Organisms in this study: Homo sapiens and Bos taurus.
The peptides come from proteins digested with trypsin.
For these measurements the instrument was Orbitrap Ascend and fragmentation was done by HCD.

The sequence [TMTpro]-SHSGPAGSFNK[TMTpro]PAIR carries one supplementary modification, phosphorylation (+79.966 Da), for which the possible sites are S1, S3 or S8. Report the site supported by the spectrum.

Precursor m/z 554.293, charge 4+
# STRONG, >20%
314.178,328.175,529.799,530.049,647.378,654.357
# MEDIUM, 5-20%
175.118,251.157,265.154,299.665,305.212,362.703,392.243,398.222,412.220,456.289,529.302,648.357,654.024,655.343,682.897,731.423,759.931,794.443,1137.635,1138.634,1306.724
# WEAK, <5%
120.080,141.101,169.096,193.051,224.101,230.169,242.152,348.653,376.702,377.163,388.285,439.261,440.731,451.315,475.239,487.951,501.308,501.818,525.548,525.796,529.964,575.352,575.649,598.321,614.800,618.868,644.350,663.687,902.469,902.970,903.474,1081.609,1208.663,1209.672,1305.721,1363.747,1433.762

The modification is on S3: [TMTpro]-SHS[Phospho]GPAGSFNK[TMTpro]PAIR. The assignment to S3 agrees with b2++ at 265.154, b1 at 392.243 and b2 at 529.302, while the assignment to S1 does not. A modification at S3 accounts for y9++ at 647.378, y10++ at 682.897 and y11++ at 731.423, whereas one at S8 does not.

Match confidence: high
What each peak is: 120.080 F immonium, 141.101 int(PA-CO), 169.096 int(PA), 175.118 y1, 265.154 b2++, 299.665 b3-H3PO4++, 305.212 whole tag, 328.175 b4-H3PO4++, 348.653 b3++, 376.702 b5-H3PO4++, 377.163 b4++, 392.243 b1, 412.220 b6-H3PO4++, 439.261 y4-NH3, 440.731 b7-H3PO4++, 456.289 y4, 487.951 y11+++, 501.308 a2, 501.818 y6++, 529.302 b2, 529.799 precursor-H3PO4++++, 530.049 precursor-H3PO4++++ 13C, 575.352 y7++, 598.321 b3-H3PO4, 614.800 b10-H3PO4++, 618.868 y8++, 647.378 y9++, 655.343 b4-H3PO4, 682.897 y10++, 731.423 y11++, 759.931 y12++, 794.443 y13-H3PO4++